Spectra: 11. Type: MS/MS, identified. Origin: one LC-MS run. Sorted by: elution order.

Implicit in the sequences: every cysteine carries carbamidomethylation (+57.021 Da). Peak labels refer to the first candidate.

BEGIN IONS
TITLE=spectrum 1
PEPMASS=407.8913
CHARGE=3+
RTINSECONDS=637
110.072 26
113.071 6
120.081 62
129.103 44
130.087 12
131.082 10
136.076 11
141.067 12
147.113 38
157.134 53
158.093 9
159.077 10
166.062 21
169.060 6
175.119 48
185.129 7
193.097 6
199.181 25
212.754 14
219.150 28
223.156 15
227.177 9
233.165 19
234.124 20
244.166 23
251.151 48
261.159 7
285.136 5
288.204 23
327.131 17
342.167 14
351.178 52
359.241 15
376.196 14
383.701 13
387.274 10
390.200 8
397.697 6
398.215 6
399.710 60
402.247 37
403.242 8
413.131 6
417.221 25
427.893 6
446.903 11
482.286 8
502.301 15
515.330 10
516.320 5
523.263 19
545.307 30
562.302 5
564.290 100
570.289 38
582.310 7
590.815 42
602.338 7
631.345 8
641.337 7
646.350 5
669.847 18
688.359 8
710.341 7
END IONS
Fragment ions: {"imm. F": 120.081, "b2++": 129.103, "y1-NH3": 158.093, "y1": 175.119, "y3": 376.196, "y4": 523.263}
Best match: KKLEEAFNSR, 90%
Formula: C53H88N16O17; Share of listed intensity explained: 15%; Backbone bonds with an ion: 4 of 9; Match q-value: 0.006; Stretches of unproven order: L3-A6, N8-S9

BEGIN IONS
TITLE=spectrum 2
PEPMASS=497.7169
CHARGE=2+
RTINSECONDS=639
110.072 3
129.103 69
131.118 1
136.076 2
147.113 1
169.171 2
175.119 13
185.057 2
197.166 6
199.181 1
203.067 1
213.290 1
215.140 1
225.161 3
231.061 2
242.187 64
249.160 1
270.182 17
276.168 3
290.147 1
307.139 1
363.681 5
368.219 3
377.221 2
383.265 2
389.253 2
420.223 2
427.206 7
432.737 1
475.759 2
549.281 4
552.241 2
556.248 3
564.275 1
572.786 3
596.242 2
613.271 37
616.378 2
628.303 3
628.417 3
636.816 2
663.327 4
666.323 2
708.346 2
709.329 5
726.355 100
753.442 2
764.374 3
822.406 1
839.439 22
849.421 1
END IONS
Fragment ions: {"y1": 175.119, "a2": 203.067, "b2": 231.061, "y2": 276.168, "y3": 389.253, "y4": 549.281, "y5": 663.327, "y6": 764.374}
Best match: DDTNCLTR, 90%
Formula: C37H63N13O17S; Share of listed intensity explained: 8%; Backbone bonds with an ion: 6 of 7; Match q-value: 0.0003; Stretches of unproven order: none

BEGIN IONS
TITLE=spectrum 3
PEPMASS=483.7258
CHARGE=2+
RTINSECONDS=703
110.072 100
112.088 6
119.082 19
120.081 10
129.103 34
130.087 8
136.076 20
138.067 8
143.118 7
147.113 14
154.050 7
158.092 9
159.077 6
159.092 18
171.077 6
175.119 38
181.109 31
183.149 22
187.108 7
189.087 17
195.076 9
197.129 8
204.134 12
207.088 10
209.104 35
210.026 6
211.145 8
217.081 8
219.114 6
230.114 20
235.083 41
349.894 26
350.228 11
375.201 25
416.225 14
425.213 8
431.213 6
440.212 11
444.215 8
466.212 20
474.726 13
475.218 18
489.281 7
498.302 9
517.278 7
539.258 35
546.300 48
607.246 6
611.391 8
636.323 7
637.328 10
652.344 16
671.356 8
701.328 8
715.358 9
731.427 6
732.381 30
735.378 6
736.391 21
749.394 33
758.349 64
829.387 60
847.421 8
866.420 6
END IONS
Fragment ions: {"imm. H": 110.072, "imm. R-NH3": 112.088, "imm. F": 120.081, "imm. Y": 136.076, "y1-NH3": 158.092, "y1": 175.119, "a2": 181.109, "b2": 209.104, "y3": 425.213, "precursor-H2O++": 474.726, "precursor-NH3++": 475.218, "y5": 701.328, "y6": 758.349, "y7": 829.387}
Best match: HAGFEYSR, 99%
Formula: C43H59N13O13; Share of listed intensity explained: 38%; Backbone bonds with an ion: 5 of 7; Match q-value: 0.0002; Stretches of unproven order: F4-E5, Y6-S7

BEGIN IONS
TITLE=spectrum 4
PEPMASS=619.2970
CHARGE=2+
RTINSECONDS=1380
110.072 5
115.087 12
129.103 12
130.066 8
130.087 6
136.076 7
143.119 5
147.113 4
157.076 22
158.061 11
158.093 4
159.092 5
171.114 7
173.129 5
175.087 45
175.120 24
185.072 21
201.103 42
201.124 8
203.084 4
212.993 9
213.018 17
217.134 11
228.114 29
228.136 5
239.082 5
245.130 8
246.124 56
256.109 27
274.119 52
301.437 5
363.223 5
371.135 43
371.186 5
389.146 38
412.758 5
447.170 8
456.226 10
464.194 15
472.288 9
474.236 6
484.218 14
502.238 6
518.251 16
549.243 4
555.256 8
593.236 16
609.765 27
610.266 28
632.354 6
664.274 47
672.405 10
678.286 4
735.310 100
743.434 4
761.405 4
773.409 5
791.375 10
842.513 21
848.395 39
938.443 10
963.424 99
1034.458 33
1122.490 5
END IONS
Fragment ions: {"y1-H2O": 129.103, "y1-NH3": 130.087, "y1": 147.113, "y2-NH3": 201.124, "y9++": 518.251, "y5": 549.243, "y6": 678.286, "y7": 791.375, "y8": 938.443, "b8": 963.424}
Best match: TTPFIECNGAK, 90%
Formula: C53H84N14O18S; Share of listed intensity explained: 15%; Backbone bonds with an ion: 7 of 10; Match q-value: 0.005; Stretches of unproven order: C7-N8, G9-A10

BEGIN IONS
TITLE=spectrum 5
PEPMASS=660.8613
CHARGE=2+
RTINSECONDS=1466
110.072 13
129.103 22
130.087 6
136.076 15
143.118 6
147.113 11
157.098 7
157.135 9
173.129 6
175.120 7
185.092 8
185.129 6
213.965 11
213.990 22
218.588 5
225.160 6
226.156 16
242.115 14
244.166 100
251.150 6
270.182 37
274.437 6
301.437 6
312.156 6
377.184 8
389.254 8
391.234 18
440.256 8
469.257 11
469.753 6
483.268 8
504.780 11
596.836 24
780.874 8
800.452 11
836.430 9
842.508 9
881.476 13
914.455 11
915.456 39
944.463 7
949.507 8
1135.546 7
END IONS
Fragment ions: {"y1-H2O": 129.103, "y1-NH3": 130.087, "y1": 147.113, "b2": 226.156, "y2": 244.166, "internal-PDV": 312.156, "b4": 440.256, "y9": 881.476}
Best match: KPDVPPDGSLAPK, 90%
Formula: C59H97N15O19; Share of listed intensity explained: 32%; Backbone bonds with an ion: 4 of 12; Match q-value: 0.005; Stretches of unproven order: K1-P2, D3-V4, P5-A11

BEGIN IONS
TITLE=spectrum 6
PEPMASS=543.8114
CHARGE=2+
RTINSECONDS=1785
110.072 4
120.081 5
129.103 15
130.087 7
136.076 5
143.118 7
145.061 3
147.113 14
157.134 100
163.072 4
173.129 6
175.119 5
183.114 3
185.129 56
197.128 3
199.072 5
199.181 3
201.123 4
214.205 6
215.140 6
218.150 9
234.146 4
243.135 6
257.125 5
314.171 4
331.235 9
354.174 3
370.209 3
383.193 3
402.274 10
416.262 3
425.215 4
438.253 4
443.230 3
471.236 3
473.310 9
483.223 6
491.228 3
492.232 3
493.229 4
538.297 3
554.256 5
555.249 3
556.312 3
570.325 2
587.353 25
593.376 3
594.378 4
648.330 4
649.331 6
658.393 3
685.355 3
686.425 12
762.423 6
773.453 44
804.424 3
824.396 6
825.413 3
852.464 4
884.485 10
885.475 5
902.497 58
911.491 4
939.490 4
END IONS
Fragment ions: {"y1-H2O": 129.103, "y1-NH3": 130.087, "y1": 147.113, "a2": 157.134, "b2": 185.129, "y2-NH3": 201.123, "internal-LE-CO": 215.140, "y2": 218.150, "internal-LE": 243.135, "internal-NAA": 257.125, "b3": 314.171, "y3": 331.235, "internal-NAAL": 370.209, "b4-H2O": 383.193, "y4": 402.274, "y5": 473.310, "y6-NH3": 570.325, "y6": 587.353, "b7": 685.355, "y7": 686.425, "y8": 773.453, "y9-H2O": 884.485, "y9-NH3": 885.475, "y9": 902.497}
Best match: ALESVNAALAK, 99%
Formula: C47H83N13O16; Share of listed intensity explained: 72%; Backbone bonds with an ion: 9 of 10; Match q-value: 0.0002; Stretches of unproven order: A1-L2

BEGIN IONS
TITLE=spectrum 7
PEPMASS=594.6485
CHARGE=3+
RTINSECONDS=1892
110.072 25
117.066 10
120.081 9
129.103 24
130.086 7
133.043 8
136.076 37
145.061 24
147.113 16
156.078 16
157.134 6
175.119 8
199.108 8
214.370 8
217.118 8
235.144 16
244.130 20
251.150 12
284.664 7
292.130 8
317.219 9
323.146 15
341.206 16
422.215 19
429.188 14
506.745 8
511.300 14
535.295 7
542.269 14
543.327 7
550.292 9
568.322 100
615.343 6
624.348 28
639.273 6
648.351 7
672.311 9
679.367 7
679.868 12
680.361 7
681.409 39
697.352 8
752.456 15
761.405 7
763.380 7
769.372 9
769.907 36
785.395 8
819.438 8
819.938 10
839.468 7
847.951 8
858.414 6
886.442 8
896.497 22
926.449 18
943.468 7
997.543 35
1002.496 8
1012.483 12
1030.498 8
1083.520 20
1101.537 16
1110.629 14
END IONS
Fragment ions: {"imm. H": 110.072, "a2": 117.066, "y1-H2O": 129.103, "y1-NH3": 130.086, "imm. Y": 136.076, "b2": 145.061, "y1": 147.113, "b3": 244.130, "internal-HL": 251.150, "y6++": 284.664, "internal-YQ": 292.130, "y3": 317.219, "internal-GGHA": 323.146, "y7++": 341.206, "internal-YQH": 429.188, "b10-H2O++": 506.745, "y5": 511.300, "b11-H2O++": 542.269, "y6": 568.322, "y13-H2O++": 615.343, "y13++": 624.348, "b6": 672.311, "y14-H2O++": 679.367, "y14-NH3++": 679.868, "y7": 681.409, "y15++": 769.907, "b7": 785.395, "y16++": 819.438, "y16++ isotope": 819.938, "y9": 839.468, "y17++": 847.951, "b8": 886.442, "y10": 896.497, "b9": 943.468, "y11": 997.543, "a10": 1002.496, "b10-H2O": 1012.483, "b10": 1030.498, "b11-H2O": 1083.520, "b11": 1101.537, "y12": 1110.629}
Best match: SGVYQHLTGSALGGHAVK, 99%
Formula: C78H124N24O24; Share of listed intensity explained: 76%; Backbone bonds with an ion: 14 of 17; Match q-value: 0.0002; Stretches of unproven order: Y4-Q5, G14-H15, A16-V17

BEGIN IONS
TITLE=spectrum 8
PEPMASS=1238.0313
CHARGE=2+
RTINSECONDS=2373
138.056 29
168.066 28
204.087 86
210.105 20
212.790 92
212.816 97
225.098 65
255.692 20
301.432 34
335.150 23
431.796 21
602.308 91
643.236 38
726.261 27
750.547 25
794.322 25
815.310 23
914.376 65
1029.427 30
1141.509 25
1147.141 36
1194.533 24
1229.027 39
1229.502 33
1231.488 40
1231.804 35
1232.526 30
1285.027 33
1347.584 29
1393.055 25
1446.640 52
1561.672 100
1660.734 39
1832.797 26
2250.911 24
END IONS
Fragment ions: {"b2": 225.098, "y2": 335.150, "y5": 602.308, "b6": 643.236, "b7-H2O": 726.261, "b8": 815.310, "b9": 914.376, "b10": 1029.427, "y21++": 1194.533, "precursor-H2O++": 1229.027, "precursor-NH3++": 1229.502, "y11": 1347.584, "y12": 1446.640, "y13": 1561.672, "y14": 1660.734, "y16": 1832.797}
Best match: SHSTDDTAVDVDECVQNPGICR, 90%
Formula: C97H155N31O41S2; Share of listed intensity explained: 49%; Backbone bonds with an ion: 9 of 21; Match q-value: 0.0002; Stretches of unproven order: S3-D6, T7-A8, D12-N17, P18-I20, C21-R22

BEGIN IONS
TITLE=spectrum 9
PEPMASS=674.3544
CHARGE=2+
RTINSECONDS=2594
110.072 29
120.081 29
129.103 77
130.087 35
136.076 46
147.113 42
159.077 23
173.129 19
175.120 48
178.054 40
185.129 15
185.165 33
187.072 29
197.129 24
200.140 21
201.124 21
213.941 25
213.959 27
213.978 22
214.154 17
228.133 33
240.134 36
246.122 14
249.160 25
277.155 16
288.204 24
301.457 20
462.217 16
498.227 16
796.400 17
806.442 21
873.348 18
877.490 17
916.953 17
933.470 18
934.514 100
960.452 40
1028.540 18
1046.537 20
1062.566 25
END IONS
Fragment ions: {"imm. Y": 136.076, "a2": 159.077, "y1": 175.120, "b2": 187.072, "y2": 288.204, "y7": 877.490, "y8": 934.514, "y9": 1062.566}
Best match: EGVQGANLQYLR, 99%
Formula: C58H94N18O19; Share of listed intensity explained: 28%; Backbone bonds with an ion: 6 of 11; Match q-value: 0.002; Stretches of unproven order: E1-G2, A6-Y10

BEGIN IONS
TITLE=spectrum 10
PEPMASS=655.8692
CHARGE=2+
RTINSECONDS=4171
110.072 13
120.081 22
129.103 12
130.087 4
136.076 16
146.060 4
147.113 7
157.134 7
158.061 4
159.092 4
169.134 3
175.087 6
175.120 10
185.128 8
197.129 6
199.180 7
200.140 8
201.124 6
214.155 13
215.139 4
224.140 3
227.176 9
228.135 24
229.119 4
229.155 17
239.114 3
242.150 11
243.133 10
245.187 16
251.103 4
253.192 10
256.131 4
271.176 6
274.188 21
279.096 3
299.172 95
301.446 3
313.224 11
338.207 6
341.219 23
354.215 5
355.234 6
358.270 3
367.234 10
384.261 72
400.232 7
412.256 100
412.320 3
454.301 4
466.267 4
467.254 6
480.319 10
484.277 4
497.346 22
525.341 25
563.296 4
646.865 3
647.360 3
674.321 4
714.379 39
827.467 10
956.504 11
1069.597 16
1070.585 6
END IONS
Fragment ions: {"y1": 175.120, "a2": 214.155, "b2-H2O": 224.140, "b2": 242.150, "y2": 274.188, "b3-NH3": 338.207, "b3": 355.234, "b4-H2O": 466.267, "b4-NH3": 467.254, "b4": 484.277, "precursor-H2O++": 646.865, "precursor-NH3++": 647.360, "y6": 714.379, "y7": 827.467, "y8": 956.504, "y9": 1069.597}
Best match: QLLEIPEVDVR, 99%
Formula: C58H99N15O19; Share of listed intensity explained: 20%; Backbone bonds with an ion: 6 of 10; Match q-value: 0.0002; Stretches of unproven order: Q1-L2, P6-D9

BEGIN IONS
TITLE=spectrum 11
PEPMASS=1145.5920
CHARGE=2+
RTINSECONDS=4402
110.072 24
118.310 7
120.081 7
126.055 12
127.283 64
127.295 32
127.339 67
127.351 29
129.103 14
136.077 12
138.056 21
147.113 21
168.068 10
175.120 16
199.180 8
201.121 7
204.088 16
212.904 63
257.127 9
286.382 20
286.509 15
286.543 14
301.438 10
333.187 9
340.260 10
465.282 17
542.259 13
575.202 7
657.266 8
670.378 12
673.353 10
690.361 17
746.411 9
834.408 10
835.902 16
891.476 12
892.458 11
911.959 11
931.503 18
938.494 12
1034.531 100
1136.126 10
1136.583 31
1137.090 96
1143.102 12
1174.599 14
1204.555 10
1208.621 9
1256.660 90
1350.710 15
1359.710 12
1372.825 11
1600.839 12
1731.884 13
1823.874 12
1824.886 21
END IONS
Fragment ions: {"imm. F": 120.081, "imm. Y": 136.077, "y1": 175.120, "y3": 333.187, "y5-NH3": 542.259, "internal-PLDFIS": 673.353, "b6": 690.361, "y16-NH3++": 892.458, "b8": 931.503, "y9": 1034.531, "precursor-H2O++": 1136.583, "precursor-NH3++": 1137.090, "b11": 1256.660, "y12": 1359.710, "y14": 1600.839, "b15": 1731.884}
Best match: RLYGAELQPLDFISQPEASR, 90%
Formula: C102H160N28O32; Share of listed intensity explained: 40%; Backbone bonds with an ion: 6 of 19; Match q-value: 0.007; Stretches of unproven order: R1-E6, L7-Q8, P9-D11, F12-Q15, P16-E17, A18-S19

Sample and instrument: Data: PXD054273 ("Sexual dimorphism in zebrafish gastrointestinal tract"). Origin (species): Danio rerio. GI tract homogenized in 1% SDS with sonication; proteins run ~2 cm into 12% SDS-PAGE, in-gel reduction, alkylation and trypsin digestion; peptides extracted with formic acid/acetonitrile; label-free LC-MS/MS on Q Exactive HF. Experimental condition: material: gastrointestinal tract. Proteins were proteolysed with trypsin. Fragment spectra were generated by HCD and measured on Q Exactive HF.